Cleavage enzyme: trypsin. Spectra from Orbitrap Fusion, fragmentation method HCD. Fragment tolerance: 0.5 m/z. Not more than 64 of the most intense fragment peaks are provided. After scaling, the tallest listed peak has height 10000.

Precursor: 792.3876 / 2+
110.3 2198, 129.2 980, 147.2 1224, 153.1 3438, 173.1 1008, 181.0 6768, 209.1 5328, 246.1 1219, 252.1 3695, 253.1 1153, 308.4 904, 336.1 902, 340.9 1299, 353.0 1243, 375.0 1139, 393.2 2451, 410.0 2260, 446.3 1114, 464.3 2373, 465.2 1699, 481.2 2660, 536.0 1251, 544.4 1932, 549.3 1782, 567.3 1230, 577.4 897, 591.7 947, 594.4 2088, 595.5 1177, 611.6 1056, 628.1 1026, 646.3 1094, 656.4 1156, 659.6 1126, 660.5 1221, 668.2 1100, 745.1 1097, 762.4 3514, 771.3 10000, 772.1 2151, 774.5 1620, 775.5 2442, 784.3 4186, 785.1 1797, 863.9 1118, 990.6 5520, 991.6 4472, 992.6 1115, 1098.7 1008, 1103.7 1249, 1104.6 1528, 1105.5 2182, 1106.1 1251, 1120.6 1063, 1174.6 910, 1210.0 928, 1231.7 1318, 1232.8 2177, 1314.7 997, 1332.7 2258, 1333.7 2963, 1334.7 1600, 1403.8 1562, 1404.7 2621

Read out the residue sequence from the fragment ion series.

Precursor at m/z 792.3876 and 2+, hence neutral mass 1582.761 Da.

y ladder (C-terminus first), start = water + proton (19.018):
y1 147.2: +128.2 = K/Q
y2 246.1: +98.9 = V
y 544.4: +298.3 = a gap, not read here
y 774.5: +230.1 = a gap, perhaps D + D, or E + T, or M + V
y 990.6: +216.1 = a gap, perhaps D + T, or E + S
y 1174.6: +184.0 = a gap, perhaps A + L/I, or P + S
y 1231.7: +57.1 = G
y 1332.7: +101.0 = T
y 1403.8: +71.1 = A
Last y ion to MH+: 180.0 = a gap, not read here

Start at 1.007 (a proton) and follow the b series from the N-terminus:
b 181.0: +180.0 = a gap, not read here
b 252.1: +71.1 = A
b 353.0: +100.9 = T
b 410.0: +57.0 = G
b 481.2: +71.2 = A
b 594.4: +113.2 = L/I

From these steps alone: <180.0>ATGAL<216.1><230.1><298.3>V(K/Q). Any L could be I.

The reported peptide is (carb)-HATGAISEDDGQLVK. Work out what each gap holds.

(carb)-H accounts for the 180.0 gap (calc. 180.065).
SE accounts for the 216.1 gap (calc. 216.075).
DD accounts for the 230.1 gap (calc. 230.054).
GQL accounts for the 298.3 gap (calc. 298.164).
Calculated mass 1582.759 Da; observed 1582.761 Da.

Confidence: fairly high
What each peak is: 147.2: y1 | 246.1: y2 | 544.4: y5 | 774.5: y7 | 990.6: y9 | 1174.6: y11 | 1231.7: y12 | 1332.7: y13 | 1403.8: y14 | 181.0: b1 | 252.1: b2 | 353.0: b3 | 410.0: b4 | 481.2: b5 | 594.4: b6 | 549.3: b11²⁺ | 129.2: y1-H2O | 1314.7: y13-H2O | 153.1: a1 | 784.3: precursor-NH3²⁺